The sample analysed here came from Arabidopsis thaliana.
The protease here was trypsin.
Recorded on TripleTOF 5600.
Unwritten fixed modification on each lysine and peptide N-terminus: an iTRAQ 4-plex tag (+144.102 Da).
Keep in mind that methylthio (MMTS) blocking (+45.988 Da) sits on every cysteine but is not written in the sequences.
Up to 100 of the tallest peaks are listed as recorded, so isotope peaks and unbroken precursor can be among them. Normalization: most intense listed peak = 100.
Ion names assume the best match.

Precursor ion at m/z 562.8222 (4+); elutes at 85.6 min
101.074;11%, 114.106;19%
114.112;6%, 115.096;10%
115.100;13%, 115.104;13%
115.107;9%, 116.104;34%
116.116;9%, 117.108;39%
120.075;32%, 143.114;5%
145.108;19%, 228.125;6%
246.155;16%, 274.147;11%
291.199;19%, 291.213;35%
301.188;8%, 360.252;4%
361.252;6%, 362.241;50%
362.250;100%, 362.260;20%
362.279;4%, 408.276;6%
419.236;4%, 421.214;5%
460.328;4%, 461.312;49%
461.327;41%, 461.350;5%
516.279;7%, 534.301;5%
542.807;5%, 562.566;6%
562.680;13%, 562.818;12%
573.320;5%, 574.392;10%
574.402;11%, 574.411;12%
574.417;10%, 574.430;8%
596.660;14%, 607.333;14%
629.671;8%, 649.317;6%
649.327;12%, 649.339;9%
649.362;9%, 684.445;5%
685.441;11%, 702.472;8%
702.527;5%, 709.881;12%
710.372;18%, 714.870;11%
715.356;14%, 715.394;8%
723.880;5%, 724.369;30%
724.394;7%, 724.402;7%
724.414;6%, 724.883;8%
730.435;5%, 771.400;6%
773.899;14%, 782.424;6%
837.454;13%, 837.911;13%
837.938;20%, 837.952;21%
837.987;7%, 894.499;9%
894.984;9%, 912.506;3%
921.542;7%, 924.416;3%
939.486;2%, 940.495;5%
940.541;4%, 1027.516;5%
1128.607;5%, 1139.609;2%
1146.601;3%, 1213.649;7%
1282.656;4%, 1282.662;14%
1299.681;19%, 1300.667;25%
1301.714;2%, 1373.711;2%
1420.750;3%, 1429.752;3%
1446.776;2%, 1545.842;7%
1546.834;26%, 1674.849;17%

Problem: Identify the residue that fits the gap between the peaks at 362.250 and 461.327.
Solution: The step is 99.077; valine (V) has residue mass 99.068 and matches it.

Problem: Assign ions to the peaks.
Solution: y1+ +K (291.213), y2+ +A (362.250), y3+ +V (461.327), y4+ +L (574.402), y5+ +Q (702.472), b1+ +E (274.147), b2+ +F (421.214), b3+ +L (534.301), b4+ +D (649.327), b5+ +K (921.542), b6++ +Y (542.807), b7+ +E (1213.649), b8+ +S (1300.667), b9++ +F (724.369), b10++ +V (773.899), b11+ +Q (1674.849), b11++ (837.938), y5-NH3+ (685.441), b8-H2O+ (1282.656), b9-H2O+ (1429.752), b9-H2O++ (715.356), a1+ (246.155), precursor++++ (562.818), tag ion (145.108), reporter ion (114.106), reporter ion (114.112), reporter ion (115.104), reporter ion (115.107), reporter ion (116.104), reporter ion (116.116), reporter ion (117.108)

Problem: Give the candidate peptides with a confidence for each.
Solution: EFLDKYESFVQLVAK [99%]

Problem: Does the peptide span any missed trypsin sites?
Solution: 1 (after K5).